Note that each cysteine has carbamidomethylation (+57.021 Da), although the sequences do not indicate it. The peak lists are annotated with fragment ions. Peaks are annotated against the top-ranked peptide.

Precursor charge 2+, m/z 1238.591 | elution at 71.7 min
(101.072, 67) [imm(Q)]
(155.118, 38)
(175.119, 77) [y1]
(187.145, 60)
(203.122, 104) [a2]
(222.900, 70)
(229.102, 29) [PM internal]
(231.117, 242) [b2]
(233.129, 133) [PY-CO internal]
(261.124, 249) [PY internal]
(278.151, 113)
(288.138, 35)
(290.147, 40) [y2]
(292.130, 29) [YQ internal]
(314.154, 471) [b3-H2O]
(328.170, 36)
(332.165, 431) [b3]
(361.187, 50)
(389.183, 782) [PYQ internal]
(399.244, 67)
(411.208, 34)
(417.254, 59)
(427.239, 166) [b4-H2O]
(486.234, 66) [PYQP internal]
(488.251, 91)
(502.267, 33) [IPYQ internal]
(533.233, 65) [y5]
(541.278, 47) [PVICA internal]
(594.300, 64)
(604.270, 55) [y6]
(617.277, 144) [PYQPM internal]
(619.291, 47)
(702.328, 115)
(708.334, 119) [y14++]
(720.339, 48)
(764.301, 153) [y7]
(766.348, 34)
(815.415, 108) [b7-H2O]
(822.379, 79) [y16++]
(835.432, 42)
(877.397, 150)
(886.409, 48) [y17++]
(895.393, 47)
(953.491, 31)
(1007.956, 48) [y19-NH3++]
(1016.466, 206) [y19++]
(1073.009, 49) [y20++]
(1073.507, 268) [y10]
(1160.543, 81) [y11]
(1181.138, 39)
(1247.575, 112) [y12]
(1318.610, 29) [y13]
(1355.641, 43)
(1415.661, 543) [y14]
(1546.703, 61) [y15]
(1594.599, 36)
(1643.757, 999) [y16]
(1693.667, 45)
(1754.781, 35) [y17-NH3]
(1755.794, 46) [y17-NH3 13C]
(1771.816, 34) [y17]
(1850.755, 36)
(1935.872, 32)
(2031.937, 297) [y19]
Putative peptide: VMTIPYQPMPASSPVICAGGQ(deam)DR
Conf.: near certain
Modifications: deamidation on Q21; Calculated mass: 2475.1596 Da; Matched intensity: 82%; Protein match: Poly(rC)-binding protein 1 (PCBP1, Q15365); Position in protein: 178-200; Protein's organism: Homo sapiens; Measured neutral mass: 2475.167 Da; Residues whose order the peaks leave open: V1-M2, P5-Y6, P14-I16, G19-Q21

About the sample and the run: The material is from Homo sapiens. Sample conditions: material: bladder tissue; method: LC-MS/MS, Q Exactive HF. Proteolysis: trypsin. Ion dissociation was performed by HCD.